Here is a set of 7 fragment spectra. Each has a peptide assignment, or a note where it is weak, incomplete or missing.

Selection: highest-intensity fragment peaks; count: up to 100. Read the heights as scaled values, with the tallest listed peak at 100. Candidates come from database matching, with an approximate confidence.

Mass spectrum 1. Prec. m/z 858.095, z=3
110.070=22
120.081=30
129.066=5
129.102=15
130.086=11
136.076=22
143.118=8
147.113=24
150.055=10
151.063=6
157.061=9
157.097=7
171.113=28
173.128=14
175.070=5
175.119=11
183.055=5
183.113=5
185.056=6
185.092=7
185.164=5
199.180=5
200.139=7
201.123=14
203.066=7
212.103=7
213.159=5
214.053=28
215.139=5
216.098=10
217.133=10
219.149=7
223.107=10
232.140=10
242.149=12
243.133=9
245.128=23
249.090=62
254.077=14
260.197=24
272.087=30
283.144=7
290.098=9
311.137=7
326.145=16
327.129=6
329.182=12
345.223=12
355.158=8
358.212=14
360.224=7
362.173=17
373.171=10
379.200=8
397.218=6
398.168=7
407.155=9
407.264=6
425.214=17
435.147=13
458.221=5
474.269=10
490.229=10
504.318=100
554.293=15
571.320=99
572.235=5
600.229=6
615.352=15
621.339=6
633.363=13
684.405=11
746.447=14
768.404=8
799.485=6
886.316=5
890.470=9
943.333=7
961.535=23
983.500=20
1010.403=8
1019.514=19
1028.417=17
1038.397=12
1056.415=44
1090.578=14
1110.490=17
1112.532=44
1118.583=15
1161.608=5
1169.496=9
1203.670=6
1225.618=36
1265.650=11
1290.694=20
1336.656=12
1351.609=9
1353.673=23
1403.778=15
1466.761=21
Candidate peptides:
1. IGSDNC[Carbamidomethyl]NTGHILSLESQIEPFLK	high
Fragment matches:
mz,ion
504.32,y4
1056.42,b10
120.08,imm F
171.11,b2
260.20,y2
147.11,y1
961.54,y8
110.07,imm H
1290.69,y11
1028.42,a10
129.10,y1-H2O
1403.78,y12
615.35,y5-H2O
746.45,y6
1090.58,y9
358.21,int PFL
633.36,y5
1038.40,b10-H2O
329.18,int SQI
130.09,y1-NH3
373.17,b4
1351.61,b13-H2O
1169.50,b11
355.16,b4-H2O
143.12,a2
1203.67,y10
407.26,y3
458.22,int LESQ

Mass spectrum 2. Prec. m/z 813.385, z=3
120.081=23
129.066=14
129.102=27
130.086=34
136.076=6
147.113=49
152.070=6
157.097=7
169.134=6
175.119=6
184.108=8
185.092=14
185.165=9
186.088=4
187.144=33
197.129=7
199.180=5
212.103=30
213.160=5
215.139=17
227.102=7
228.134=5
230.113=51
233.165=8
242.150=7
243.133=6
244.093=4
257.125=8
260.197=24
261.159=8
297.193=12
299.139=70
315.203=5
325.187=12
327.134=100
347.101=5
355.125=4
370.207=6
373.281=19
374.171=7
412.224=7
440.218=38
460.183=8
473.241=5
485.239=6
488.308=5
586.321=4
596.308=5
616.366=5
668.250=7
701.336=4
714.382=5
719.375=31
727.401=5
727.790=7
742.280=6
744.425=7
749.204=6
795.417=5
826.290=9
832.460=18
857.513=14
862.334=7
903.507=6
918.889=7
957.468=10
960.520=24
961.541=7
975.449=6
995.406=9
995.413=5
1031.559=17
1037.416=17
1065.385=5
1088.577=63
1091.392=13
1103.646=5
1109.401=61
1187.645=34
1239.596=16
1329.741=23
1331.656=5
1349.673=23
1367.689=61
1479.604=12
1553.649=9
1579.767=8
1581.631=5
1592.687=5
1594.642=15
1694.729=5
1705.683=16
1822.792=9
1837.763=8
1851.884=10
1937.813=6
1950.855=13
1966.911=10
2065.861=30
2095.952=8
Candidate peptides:
1. GATLEDSNAPDPEFVLQQDLLK plus a calcium ion in place of two protons (+37.947 Da), site not determined	fairly high
Fragment matches:
mz,ion
1109.40,b11
230.11,b3
147.11,y1
130.09,y1-NH3
187.14,y3 2+
212.10,b3-H2O
2065.86,b19
129.10,y1-H2O
260.20,y2
1329.74,y11
120.08,imm F
373.28,y3
129.07,b2
857.51,y7
1091.39,b11-H2O
1950.86,b18
325.19,b4-H2O
1966.91,y17
1851.88,y16
1822.79,b17
1553.65,a15
2095.95,y18
1579.77,y13
744.43,y6
374.17,int PEF
370.21,int LQQ
975.45,y17-NH3 2+
485.24,int LQQD
1694.73,b16
616.37,y5
488.31,y4
1103.65,y9
473.24,int PEFV
714.38,int PEFVLQ
727.40,y6-NH3
1581.63,b15
586.32,int PEFVL

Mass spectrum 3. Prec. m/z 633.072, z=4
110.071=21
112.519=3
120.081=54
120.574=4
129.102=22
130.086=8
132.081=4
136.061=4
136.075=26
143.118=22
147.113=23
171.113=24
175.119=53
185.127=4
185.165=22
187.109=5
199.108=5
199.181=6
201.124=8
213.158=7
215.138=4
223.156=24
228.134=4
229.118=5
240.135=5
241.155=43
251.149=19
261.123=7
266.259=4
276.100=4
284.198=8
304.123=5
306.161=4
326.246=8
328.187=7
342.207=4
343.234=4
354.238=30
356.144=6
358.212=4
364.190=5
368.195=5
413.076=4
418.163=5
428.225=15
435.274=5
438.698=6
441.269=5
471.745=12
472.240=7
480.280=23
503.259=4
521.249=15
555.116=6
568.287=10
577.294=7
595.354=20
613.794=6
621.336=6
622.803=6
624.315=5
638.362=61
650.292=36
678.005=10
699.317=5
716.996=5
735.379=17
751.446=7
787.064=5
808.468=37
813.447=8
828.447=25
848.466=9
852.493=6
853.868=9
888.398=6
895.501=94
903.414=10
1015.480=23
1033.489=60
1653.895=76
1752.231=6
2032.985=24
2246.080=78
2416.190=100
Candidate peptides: unidentified

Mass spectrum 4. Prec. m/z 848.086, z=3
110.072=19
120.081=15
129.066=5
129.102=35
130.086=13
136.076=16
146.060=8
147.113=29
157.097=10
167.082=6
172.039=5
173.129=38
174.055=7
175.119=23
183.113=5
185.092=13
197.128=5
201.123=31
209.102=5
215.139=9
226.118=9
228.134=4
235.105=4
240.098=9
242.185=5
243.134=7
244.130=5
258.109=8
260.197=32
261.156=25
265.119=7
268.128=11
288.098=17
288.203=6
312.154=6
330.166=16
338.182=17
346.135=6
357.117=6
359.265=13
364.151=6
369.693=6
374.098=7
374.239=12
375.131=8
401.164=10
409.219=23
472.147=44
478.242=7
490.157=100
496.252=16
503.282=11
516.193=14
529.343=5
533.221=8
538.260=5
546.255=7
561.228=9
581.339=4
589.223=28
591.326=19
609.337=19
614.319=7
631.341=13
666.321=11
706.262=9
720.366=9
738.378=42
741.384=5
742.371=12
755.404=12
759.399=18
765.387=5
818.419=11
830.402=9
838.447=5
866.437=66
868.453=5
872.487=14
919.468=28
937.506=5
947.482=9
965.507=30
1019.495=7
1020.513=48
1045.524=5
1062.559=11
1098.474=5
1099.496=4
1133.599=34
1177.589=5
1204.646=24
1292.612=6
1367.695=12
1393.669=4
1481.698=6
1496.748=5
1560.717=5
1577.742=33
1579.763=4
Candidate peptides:
1. SLHASLEQVPSTDDW[Trp->Kynurenin]LQQELNK	fairly high
Fragment matches:
mz,ion
866.44,b8
738.38,b7
173.13,a2
129.10,y1-H2O
1577.74,y13
201.12,b2
965.51,b9
147.11,y1
261.16,y2
409.22,b4
110.07,imm H
609.34,b6
591.33,b6-H2O
759.40,y6
338.18,b3
330.17,int SLE
496.25,b5
872.49,y7
516.19,int PSTDD
631.34,y5
130.09,y1-NH3
185.09,int PS
374.24,y3
742.37,y6-NH3
503.28,y4
1062.56,b10
157.10,int PS-CO
401.16,int PSTD
720.37,b7-H2O
830.40,y14-NH3 2+
215.14,int LE-CO
240.10,int EQ-H2O
258.11,int EQ
614.32,y5-NH3
478.24,b5-H2O
243.13,int LE
167.08,int PS-H2O
369.69,b7 2+
1292.61,y10
312.15,int SLE-H2O
741.38,y6-H2O
244.13,y2-NH3
937.51,a9
209.10,int HA
838.45,a8
183.11,b2-H2O
197.13,int VP
1045.52,b10-NH3
1177.59,y9
1560.72,y13-NH3
1393.67,y11
581.34,a6
228.13,int QV

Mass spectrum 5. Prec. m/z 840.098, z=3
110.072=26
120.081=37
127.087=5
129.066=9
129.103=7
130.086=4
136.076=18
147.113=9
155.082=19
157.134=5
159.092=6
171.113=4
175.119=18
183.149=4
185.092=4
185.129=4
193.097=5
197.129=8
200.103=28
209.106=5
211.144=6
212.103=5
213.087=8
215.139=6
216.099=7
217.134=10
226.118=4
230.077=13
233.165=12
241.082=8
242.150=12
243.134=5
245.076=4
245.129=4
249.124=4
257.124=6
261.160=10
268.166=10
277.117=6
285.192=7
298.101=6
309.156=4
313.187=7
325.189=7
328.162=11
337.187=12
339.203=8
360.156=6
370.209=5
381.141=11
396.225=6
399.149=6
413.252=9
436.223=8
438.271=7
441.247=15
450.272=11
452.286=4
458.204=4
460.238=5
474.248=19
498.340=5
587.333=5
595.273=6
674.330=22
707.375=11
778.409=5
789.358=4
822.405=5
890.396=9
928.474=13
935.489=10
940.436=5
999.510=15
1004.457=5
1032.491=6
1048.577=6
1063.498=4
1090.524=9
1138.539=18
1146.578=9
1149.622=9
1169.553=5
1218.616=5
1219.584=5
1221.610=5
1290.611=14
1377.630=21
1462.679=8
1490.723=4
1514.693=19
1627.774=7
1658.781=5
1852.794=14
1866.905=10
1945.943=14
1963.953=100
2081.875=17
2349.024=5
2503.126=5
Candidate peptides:
1. GAALGALPPAALHSAESLTDAEPMAR picked at isotope +1	high
Fragment matches:
mz,ion
1963.95,y19
200.10,b3
110.07,imm H
674.33,y6
1377.63,y13
1514.69,y14
474.25,y4
175.12,y1
441.25,b6
1945.94,y19-H2O
1290.61,y12
242.15,int ALG
337.19,int PPAA
450.27,int PPAAL
1866.91,y18
129.07,b2
1090.52,y10
413.25,a6
339.20,int GALP
1627.77,y15
313.19,b4
285.19,a4
587.33,int PPAALH
370.21,b5
789.36,y7

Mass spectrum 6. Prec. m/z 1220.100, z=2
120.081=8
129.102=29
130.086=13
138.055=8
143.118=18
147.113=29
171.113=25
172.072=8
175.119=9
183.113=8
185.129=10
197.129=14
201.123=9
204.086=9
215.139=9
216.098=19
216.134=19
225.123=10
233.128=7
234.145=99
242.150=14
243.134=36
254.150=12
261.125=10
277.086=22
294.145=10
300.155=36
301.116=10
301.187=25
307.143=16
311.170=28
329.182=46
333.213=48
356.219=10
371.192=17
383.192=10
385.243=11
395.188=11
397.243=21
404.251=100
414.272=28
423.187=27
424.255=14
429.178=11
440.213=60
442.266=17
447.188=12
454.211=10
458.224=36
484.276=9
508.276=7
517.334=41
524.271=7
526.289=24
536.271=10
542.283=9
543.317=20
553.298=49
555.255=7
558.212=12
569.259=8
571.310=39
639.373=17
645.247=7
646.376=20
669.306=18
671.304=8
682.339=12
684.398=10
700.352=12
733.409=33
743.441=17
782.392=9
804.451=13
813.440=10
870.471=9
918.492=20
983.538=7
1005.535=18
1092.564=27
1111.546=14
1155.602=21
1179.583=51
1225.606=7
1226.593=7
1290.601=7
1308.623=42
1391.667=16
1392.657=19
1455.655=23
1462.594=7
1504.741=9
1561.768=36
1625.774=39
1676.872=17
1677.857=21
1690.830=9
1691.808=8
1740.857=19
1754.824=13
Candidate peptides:
1. LSAGLELEGLM[Oxidation]ESSSNASEIAVSK picked at isotope +1	high
Fragment matches:
mz,ion
404.25,y4
234.15,y2
1179.58,y12
553.30,b6-H2O
333.21,y3
329.18,b4
1308.62,y13
517.33,y5
571.31,b6
1625.77,y16
1561.77,y16-CH4SO
300.16,int GLE
243.13,int LE
733.41,y7
129.10,y1-H2O
147.11,y1
414.27,a5
311.17,b4-H2O
1092.56,y11
301.19,a4
171.11,int GL
1455.66,y14
277.09,int M[Oxidation]E
918.49,y9
543.32,a6
646.38,y6
216.10,int SAG
216.13,y2-H2O
1005.54,y10
143.12,int GL-CO
442.27,b5
371.19,int AGLE
1391.67,y14-CH4SO
242.15,int AGL
424.26,b5-H2O
804.45,y8
1754.82,y17
130.09,y1-NH3
254.15,b3-H2O
447.19,int EGLM[Oxidation]
813.44,b8
185.13,int IA
261.13,int LM[Oxidation]
225.12,int LE-H2O
356.22,int LEL
684.40,b7
201.12,b2
215.14,int LE-CO
1504.74,y15-CH4SO
870.47,b9
183.11,b2-H2O
983.54,b10
1290.60,y13-H2O

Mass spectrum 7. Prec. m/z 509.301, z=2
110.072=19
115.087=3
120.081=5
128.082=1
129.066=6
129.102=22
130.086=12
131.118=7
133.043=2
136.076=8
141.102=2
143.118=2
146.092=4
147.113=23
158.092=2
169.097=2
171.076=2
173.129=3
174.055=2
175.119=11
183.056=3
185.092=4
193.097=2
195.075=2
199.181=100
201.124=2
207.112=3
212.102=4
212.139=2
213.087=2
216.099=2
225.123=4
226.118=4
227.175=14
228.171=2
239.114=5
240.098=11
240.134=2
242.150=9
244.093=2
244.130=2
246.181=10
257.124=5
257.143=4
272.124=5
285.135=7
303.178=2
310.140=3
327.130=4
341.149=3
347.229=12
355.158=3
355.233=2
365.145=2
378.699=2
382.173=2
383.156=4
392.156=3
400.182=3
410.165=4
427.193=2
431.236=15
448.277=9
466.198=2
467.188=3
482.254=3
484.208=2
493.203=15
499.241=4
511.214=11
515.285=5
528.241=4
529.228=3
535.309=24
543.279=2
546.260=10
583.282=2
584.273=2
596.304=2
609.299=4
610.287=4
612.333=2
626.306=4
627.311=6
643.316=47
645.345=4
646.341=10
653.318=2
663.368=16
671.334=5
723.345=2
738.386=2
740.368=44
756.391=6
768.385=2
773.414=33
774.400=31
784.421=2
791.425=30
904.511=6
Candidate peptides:
1. LIQQSTTVK	high
Fragment matches:
mz,ion
199.18,a2
773.41,y7-H2O
774.40,y7-NH3
791.43,y7
535.31,y5
147.11,y1
129.10,y1-H2O
663.37,y6
227.18,b2
130.09,y1-NH3
347.23,y3
646.34,y6-NH3
246.18,y2
448.28,y4
242.15,int IQ
904.51,y8
257.12,int QQ
173.13,int TV-CO
355.23,b3
201.12,int TV
228.17,y2-H2O
216.10,int QS

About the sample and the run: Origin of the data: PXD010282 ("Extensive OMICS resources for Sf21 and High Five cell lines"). Organisms in this study: Spodoptera frugiperda and Trichoplusia ni. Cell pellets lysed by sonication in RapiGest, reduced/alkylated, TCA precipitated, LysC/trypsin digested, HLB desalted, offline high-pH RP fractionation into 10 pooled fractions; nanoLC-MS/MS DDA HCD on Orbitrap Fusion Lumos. Protease used: trypsin. The software merged each recognised isotope cluster into one peak at charge 1.